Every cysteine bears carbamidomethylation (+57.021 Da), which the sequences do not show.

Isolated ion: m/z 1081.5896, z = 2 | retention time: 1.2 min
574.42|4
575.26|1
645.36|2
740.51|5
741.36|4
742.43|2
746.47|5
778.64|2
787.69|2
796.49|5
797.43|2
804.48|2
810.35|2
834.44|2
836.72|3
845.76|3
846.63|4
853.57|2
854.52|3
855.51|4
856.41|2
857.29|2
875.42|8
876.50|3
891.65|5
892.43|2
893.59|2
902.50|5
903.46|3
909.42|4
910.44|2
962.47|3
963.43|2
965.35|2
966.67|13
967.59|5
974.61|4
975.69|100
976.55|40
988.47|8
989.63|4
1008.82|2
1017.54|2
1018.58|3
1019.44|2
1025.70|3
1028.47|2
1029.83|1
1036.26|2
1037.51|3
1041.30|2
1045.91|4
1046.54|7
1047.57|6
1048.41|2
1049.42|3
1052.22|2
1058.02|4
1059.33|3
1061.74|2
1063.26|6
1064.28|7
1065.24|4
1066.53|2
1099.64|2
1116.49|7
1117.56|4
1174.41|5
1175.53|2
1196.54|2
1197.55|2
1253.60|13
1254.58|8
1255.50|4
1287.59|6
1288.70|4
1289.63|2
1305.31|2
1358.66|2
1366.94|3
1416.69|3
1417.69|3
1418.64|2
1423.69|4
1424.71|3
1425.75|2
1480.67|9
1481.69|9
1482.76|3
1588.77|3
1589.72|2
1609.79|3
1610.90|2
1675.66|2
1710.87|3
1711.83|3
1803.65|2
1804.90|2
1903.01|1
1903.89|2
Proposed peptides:
1. LVPAATEGGLHQIETASGAVLK - almost certain, 99%
Calculated monoisotopic mass: 2161.1743 Da
Precursor mass error: -4.5 ppm
Intensity explained: 52%
Order taken from the database: L1-V2, P3-A5, G9-L10, S17-K22
Peak assignments: {"y(7)": 645.36, "y(8)": 746.47, "y(9)": 875.42, "y(9) M+1": 876.50, "b(10)": 909.42, "b(10) M+1": 910.44, "y(20)-H2O++": 966.67, "y(20)++": 975.69, "y(10)": 988.47, "y(10) M+1": 989.63, "b(11)-H2O": 1028.47, "b(11)": 1046.54, "y(11)": 1116.49, "y(11) M+1": 1117.56, "y(12)": 1253.60, "y(12) M+1": 1254.58, "b(13)": 1287.59, "b(13) M+1": 1288.70, "b(14)": 1416.69, "b(14) M+1": 1417.69, "y(14)": 1423.69, "y(14) M+1": 1424.71, "y(15)": 1480.67, "y(15) M+1": 1481.69, "b(16)": 1588.77, "b(16) M+1": 1589.72, "y(16)": 1609.79, "y(16) M+1": 1610.90, "y(17)": 1710.87, "y(17) M+1": 1711.83}

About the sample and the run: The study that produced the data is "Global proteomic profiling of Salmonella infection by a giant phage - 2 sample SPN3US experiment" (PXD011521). Cells pelleted and boiled in SDS buffer; SDS-PAGE with six gel slices per lane; TCEP reduction, iodoacetamide alkylation, trypsin digestion; label-free HPLC-ESI-MS/MS on an LTQ Orbitrap Velos Pro. Proteins were digested with trypsin. The instrument in this experiment was LTQ Orbitrap Velos. The fragment scans are low resolution (about ±0.5 m/z).